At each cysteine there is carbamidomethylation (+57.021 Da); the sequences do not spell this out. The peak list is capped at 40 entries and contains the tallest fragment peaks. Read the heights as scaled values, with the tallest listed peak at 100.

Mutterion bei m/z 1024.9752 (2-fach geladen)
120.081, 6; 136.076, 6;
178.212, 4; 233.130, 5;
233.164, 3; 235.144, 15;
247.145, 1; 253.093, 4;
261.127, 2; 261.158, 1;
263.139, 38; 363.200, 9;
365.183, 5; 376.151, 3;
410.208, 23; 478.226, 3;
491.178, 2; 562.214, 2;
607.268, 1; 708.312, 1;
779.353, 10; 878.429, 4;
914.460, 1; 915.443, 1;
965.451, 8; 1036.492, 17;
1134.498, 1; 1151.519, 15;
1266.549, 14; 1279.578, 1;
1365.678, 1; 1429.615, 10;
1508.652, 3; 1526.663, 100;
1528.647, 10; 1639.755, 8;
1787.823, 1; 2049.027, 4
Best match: YVFLPYDN(deam)ASVATEDTSR
Posterior probability: 99%
Modifications: deamidation on N8
Chemical formula: C91H133N21O33
Cleavages seen: 15 of 17
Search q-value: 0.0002
Protein's organism: Trichoplusia ni
Observed mass: 2047.936 Da
Residues the ladder does not order: Y1-V2, S17-R18
Marked peaks:
120.081 → immonium F
136.076 → immonium Y
233.164 → internal FL-CO
235.144 → a2
247.145 → internal VF
261.158 → internal FL
263.139 → b2
363.200 → y3
376.151 → internal PYD
410.208 → b3
478.226 → y4
491.178 → internal PYDN(deam)
562.214 → internal PYDN(deam)A
607.268 → y5
708.312 → y6
779.353 → y7
878.429 → y8
965.451 → y9
1036.492 → y10
1134.498 → y11-NH3
1151.519 → y11
1266.549 → y12
1429.615 → y13
1508.652 → y14-H2O
1526.663 → y14
1639.755 → y15
1787.823 → b16

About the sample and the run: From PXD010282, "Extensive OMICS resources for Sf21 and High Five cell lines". Species in the dataset: Spodoptera frugiperda and Trichoplusia ni. Experimental condition: strain: High Five; material: cells; extract: tryptic peptides, high pH reversed-phase prefractionated; method: MaxQuant Andromeda peak list, HCD FTMS. Digestion was done with trypsin. Multiply charged fragments may be listed at their singly charged m/z, since the data were charge-deconvoluted.